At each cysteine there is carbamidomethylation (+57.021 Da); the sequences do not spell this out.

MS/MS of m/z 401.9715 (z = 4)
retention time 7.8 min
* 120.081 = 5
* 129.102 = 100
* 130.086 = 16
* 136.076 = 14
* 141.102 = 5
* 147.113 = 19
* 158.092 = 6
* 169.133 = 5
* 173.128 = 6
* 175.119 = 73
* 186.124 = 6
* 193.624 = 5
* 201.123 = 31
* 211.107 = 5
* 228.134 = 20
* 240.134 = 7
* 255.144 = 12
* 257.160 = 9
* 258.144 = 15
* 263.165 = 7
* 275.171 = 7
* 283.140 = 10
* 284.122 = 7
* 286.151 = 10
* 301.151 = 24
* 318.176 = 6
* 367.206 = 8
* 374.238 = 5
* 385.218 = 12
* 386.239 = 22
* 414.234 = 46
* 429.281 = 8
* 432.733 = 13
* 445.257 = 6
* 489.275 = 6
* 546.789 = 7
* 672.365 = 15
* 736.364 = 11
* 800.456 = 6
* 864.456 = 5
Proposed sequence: KGDIVDIKGM(ox)GTVQK
Probability: 99%
Chemical formula: C68H121N19O23S
Theoretical neutral mass: 1603.8603 Da
Precursor mass error: -2.1 ppm
Bond coverage: 10 of 14
Precursor neutral mass: 1603.857 Da
Order not shown by the fragments: K1-G2, G9-T12
Peak annotations: {"129.102": "y1-H2O", "130.086": "y1-NH3", "147.113": "y1", "186.124": "b2", "257.160": "y2-H2O", "258.144": "y2-NH3", "275.171": "y2", "283.140": "b3-H2O", "284.122": "b3-NH3", "301.151": "b3", "374.238": "y3", "386.239": "a4", "414.234": "b4", "432.733": "y8²⁺", "489.275": "y9²⁺", "546.789": "y10²⁺", "672.365": "y7-CH4SO", "736.364": "y7", "800.456": "y8-CH4SO", "864.456": "y8"}

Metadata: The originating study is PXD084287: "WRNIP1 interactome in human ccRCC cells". The sample is from Homo sapiens. WRNIP1 was immunoprecipitated from human clear cell renal cell carcinoma 786-O cells, treated with the proteasome inhibitor MG132, to identify its binding partners by mass spectrometry. Sample conditions: strain: 786-O; material: cell lysate immunoprecipitate; health: clear cell renal cell carcinoma; treatment: MG132; time: 6 h; extract: anti-WRNIP1 immunoprecipitation. The sample was digested using trypsin. Run on Q Exactive HF, fragmented with HCD.